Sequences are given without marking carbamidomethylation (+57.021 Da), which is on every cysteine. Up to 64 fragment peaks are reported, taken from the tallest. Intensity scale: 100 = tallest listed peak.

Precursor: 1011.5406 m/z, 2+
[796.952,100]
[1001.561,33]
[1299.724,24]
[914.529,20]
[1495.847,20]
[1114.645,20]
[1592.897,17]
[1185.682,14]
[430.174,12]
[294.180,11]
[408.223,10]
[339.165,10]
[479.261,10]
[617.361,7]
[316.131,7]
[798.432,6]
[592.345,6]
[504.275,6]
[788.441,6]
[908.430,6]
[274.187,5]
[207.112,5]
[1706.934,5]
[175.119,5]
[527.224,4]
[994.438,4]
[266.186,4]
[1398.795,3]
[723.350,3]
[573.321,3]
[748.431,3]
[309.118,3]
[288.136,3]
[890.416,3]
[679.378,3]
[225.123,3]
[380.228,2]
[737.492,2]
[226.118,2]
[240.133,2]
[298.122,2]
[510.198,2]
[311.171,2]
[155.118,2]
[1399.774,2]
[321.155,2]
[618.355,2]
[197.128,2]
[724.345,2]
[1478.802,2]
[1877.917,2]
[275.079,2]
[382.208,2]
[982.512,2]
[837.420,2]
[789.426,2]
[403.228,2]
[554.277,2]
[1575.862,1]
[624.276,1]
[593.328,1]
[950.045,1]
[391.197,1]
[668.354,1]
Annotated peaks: 175.119 = y1; 197.128 = int PV; 274.187 = y2; 275.079 = int CN; 288.136 = a2; 294.180 = int PPV; 298.122 = b2-H2O; 311.171 = int PVN; 316.131 = b2; 382.208 = int PVNA; 403.228 = y3; 408.223 = int NPPV; 430.174 = b3; 479.261 = int PPVNA; 504.275 = y4; 510.198 = b4-NH3; 527.224 = b4; 592.345 = int PPVNAI; 617.361 = y5; 624.276 = b5; 723.350 = b6; 748.431 = y14++; 788.441 = y15-NH3++; 796.952 = y15++; 890.416 = b8-H2O; 908.430 = b8; 914.529 = y8; 1001.561 = y9; 1114.645 = y10; 1185.682 = y11; 1299.724 = y12; 1398.795 = y13; 1495.847 = y14; 1575.862 = y15-NH3; 1592.897 = y15; 1706.934 = y16
Sequence: [Acetyl]-LCNPPVNAISPTVITEVR (confidence 85%)
Modifications: acetylation on the N-terminus
Formula: C88H148N24O28S
Calculated mass: 2021.0616 Da
Precursor error: +2.5 ppm
Explained intensity: 84%
Protein: Peroxisomal bifunctional enzyme (Ehhadh, Q9DBM2)
Location: 16-33
Protein's organism: Mus musculus
Residues the ladder does not order: L1-C2, P11-V13

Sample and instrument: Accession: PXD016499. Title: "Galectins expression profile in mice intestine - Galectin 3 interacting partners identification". Organism of origin: Mus musculus. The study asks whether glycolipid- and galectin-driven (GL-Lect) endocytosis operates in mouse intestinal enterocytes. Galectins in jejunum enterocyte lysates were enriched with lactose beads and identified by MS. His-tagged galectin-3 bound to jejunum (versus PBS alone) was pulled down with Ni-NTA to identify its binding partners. The enzyme used for digestion was trypsin. Peptides were fragmented with HCD.